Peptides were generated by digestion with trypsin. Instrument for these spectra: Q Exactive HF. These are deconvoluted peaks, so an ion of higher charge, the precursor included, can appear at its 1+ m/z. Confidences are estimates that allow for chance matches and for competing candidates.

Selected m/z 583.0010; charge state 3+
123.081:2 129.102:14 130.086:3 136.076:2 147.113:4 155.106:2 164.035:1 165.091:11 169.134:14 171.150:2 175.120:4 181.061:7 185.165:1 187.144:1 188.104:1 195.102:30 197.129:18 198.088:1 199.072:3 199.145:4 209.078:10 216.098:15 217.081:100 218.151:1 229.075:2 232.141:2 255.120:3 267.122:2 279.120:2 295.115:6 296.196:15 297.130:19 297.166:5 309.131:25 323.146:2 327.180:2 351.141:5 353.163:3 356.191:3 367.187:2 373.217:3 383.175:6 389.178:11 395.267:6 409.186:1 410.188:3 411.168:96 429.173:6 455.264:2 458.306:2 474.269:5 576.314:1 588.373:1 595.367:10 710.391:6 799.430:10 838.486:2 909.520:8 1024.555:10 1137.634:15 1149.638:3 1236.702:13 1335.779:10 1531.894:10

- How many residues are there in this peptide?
  Its length is 16 residues.

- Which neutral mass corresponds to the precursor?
  By the relation M = (m/z − 1.00728) × 3, M is 1745.981 Da.

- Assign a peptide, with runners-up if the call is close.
  SQPVVVIDAKDHLLGR (0.99)

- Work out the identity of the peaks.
  175.120 (y1); 188.104 (a2); 198.088 (b2-18); 199.072 (b2-17); 216.098 (b2); 232.141 (y2); 455.264 (y8(2+)); 458.306 (y4); 595.367 (y5); 710.391 (y6); 909.520 (b9); 1024.555 (y9); 1137.634 (y10); 1236.702 (y11); 1335.779 (y12); 1531.894 (y14)

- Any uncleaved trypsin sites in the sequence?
  Cleavage was missed after K10, for a total of 1.

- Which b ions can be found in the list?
  b2 and b9.